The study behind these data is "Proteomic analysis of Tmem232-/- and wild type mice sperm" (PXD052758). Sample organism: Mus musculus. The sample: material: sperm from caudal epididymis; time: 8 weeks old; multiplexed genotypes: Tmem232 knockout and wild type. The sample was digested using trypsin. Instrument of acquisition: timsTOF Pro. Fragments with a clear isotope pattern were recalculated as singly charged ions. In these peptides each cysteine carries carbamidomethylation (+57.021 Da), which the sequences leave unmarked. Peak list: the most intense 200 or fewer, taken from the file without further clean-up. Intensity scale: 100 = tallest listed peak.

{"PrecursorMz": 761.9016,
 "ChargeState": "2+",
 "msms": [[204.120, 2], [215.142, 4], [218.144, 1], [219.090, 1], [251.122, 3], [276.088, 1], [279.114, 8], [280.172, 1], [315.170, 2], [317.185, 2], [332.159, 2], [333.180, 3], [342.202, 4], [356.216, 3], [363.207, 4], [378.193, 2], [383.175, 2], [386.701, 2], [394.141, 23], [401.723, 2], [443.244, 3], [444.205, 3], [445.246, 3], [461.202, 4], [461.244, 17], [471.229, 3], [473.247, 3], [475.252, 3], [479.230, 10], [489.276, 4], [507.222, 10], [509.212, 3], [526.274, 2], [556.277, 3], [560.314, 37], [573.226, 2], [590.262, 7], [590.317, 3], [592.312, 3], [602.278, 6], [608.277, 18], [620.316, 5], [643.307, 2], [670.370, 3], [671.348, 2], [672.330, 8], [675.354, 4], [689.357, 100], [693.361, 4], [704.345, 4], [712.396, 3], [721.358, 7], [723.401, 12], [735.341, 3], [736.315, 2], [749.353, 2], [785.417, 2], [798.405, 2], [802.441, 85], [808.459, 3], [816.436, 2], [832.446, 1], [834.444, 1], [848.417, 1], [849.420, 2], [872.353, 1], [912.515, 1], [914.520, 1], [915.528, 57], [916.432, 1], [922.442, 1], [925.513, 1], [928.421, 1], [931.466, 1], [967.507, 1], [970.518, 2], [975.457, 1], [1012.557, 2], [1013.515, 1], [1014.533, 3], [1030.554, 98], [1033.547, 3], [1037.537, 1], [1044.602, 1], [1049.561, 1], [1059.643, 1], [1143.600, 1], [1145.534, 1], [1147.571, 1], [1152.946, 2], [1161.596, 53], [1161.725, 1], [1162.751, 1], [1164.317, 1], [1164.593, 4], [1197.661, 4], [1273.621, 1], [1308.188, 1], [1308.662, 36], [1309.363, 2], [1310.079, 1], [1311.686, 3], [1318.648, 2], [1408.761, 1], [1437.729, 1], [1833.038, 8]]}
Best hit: TIFMDLIEVQSAR (confident, 99%)
Error: +1.7 ppm; Intensity explained: 75%; Backbone bonds with an ion: 8 of 12; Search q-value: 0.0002; From protein: Peroxisomal acyl-coenzyme A oxidase 3 (Acox3, Q9EPL9); Taxon: Mus musculus
Assigned peaks: 215.142 is b2; 251.122 is internal FM-CO; 279.114 is internal FM; 342.202 is internal DLI; 356.216 is internal LIE; 394.141 is internal FMD; 401.723 is y7++; 461.244 is y4; 473.247 is internal MDLI; 560.314 is y5; 590.262 is b5-H2O; 608.277 is b5; 671.348 is y6-H2O; 672.330 is y6-NH3; 689.357 is y6; 693.361 is a6; 721.358 is b6; 785.417 is y7-NH3; 802.441 is y7; 816.436 is b7-H2O; 834.444 is b7; 915.528 is y8; 1030.554 is y9; 1161.596 is y10; 1308.662 is y11